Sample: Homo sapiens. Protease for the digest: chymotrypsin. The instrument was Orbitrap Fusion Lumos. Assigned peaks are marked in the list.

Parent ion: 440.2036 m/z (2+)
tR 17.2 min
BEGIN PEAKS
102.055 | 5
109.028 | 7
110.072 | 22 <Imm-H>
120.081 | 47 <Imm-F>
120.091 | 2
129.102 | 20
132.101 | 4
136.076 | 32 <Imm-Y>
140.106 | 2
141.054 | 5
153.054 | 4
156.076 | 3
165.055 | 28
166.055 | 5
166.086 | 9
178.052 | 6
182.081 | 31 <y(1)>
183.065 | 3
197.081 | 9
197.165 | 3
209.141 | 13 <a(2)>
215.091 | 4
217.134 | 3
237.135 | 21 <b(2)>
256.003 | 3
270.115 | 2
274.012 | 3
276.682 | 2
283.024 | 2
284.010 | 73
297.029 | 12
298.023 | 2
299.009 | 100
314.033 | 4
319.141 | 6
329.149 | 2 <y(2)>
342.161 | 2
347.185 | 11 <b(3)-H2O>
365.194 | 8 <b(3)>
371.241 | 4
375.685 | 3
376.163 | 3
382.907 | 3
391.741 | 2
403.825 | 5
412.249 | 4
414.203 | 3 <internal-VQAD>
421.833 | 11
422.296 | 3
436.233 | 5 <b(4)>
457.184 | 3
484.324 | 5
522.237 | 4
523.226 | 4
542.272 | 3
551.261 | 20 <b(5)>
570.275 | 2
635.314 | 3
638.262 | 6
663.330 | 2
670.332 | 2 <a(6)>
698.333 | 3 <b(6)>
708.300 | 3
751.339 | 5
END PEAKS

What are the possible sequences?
{"HVQADFY": "99%"}

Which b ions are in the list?
b2, b3, b4, b5 and b6.